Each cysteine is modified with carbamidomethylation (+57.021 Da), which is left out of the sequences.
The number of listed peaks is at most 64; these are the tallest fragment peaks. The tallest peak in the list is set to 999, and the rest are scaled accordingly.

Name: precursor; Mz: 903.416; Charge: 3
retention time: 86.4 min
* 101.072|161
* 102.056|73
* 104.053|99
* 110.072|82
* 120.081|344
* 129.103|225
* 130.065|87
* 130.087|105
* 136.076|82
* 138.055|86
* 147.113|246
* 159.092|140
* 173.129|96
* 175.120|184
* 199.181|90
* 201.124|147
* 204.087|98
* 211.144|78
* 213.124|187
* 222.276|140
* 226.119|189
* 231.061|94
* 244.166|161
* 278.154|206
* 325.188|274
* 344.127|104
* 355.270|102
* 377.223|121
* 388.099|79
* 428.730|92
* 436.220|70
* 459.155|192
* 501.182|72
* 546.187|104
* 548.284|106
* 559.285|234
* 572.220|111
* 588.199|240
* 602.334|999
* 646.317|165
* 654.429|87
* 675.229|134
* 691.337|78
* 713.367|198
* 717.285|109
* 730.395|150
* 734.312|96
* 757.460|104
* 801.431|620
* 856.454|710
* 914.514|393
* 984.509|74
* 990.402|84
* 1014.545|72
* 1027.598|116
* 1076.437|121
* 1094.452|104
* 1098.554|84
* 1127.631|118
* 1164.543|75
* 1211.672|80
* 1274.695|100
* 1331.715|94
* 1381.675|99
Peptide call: FNGSDGGVSWSPMDDELLAQPQVMK (confidence 0.90)
Modified residues: none | Molecular formula: C117H178N30O40S2 | Monoisotopic mass: 2707.2258 Da | Share of listed intensity explained: 56% | Bond coverage: 10 of 24 | Source protein: SEC14 domain and spectrin repeat-containing protein 1 (SESTD1, Q86VW0) | Position in protein: 225-249 | Taxon: Homo sapiens
Marked peaks: 147.113 y1+; 278.154 y2+; 377.223 y3+; 602.334 y5+; 730.395 y6+; 801.431 y7+; 914.514 y8+; 1027.598 y9+; 734.312 b8+; 1094.452 b11+; 129.103 y1-H2O+; 130.087 y1-NH3+; 713.367 y6-NH3+; 717.285 b8-NH3+; 990.402 b10-NH3+; 1076.437 b11-H2O+; 226.119 QP internal; 231.061 DD internal; 325.188 PQV internal; 344.127 PMD internal; 459.155 PMDD internal; 588.199 PMDDE internal; 101.072 imm Q; 102.056 imm E; 104.053 imm M; 120.081 imm F; 159.092 imm W

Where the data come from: The sample was sourced from Homo sapiens. Recorded for this sample: material: kidney tissue; method: LC-MS/MS, Q Exactive HF. Digested with trypsin. Which fragmentation method? HCD.